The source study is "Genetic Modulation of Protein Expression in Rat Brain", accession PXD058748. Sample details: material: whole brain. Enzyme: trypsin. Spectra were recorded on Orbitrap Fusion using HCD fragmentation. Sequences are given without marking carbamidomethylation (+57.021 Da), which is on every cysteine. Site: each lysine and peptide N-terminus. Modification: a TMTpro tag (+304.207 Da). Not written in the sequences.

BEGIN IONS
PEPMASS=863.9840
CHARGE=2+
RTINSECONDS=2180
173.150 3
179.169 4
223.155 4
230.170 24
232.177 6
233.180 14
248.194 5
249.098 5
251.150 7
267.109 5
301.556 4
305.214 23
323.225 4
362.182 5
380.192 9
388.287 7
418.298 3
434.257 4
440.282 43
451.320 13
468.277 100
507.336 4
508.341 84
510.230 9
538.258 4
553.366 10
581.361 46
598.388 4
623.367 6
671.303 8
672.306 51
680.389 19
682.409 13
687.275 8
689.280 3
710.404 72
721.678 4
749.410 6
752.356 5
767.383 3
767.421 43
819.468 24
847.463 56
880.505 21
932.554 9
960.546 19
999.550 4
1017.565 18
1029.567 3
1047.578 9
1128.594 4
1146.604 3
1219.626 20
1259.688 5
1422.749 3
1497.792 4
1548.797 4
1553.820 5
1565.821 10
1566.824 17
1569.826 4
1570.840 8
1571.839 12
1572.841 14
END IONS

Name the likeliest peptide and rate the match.
YLEHLSGDGK, probability 99%

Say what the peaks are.
468.277 b1+, 508.341 y2+, 710.404 b3+, 847.463 b4+, 581.361 b2+, 440.282 a1+, 767.421 y5+, 819.468 a4+, 305.214 whole tag, 880.505 y6+, 1219.626 b8+, 680.389 y4+, 960.546 b5+, 1017.565 y7+, 451.320 y1+, 682.409 a3+, 553.366 a2+, 1047.578 b6+, 932.554 a5+, 380.192 internal LEH, 251.150 internal HL, 749.410 y5-H2O+, 623.367 y3+, 249.098 internal EH-H2O, 1259.688 y9+, 362.182 internal LEH-H2O, 267.109 internal EH, 999.550 y7-H2O+, 1128.594 y8-H2O+, 223.155 internal HL-CO, 1146.604 y8+, 1029.567 b6-H2O+